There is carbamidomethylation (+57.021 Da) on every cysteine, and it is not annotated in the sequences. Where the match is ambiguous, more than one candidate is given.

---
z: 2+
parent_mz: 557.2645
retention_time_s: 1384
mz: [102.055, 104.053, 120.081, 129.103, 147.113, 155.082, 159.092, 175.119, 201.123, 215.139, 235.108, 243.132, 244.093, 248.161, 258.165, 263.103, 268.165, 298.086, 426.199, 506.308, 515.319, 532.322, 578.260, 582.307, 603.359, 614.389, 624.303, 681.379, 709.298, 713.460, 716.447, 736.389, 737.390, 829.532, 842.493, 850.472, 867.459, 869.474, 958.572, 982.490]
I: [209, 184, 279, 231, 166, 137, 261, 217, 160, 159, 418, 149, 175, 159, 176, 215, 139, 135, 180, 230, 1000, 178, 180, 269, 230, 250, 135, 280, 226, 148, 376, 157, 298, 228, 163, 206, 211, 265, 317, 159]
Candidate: MDWVLYMR (confidence 0.99)
Chemical formula: C51H76N12O12S2 | Monoisotopic mass: 1112.5147 Da | Mass error: -0.2 ppm | Intensity explained: 17% | Bond coverage: 5 of 7 | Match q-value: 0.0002 | Protein's organism: Vibrio cholerae
Annotated peaks: y1 at 175.119, y4 at 582.307, y5 at 681.379, y6 at 867.459, y7 at 982.490, imm(M) at 104.053, imm(W) at 159.092
Likely interfering peptide: APIHLALLEVVPGITK (3+, m/z 557.68): y1 at 147.113, y2 at 248.161, y5 at 515.319, y6 at 614.389, y7 at 713.460, b7 at 716.447, b8 at 829.532, b9 at 958.572

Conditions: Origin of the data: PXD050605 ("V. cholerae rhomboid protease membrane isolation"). The sample was taken from Vibrio cholerae O1 biovar El Tor str. N16961. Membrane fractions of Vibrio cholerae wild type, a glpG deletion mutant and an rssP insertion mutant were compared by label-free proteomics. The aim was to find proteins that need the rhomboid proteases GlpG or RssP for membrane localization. Experimental condition: strain: N16961; material: membrane fraction; fraction: gel band 10. Digest: trypsin. The mass spectrometer used for acquisition was Orbitrap Fusion Lumos.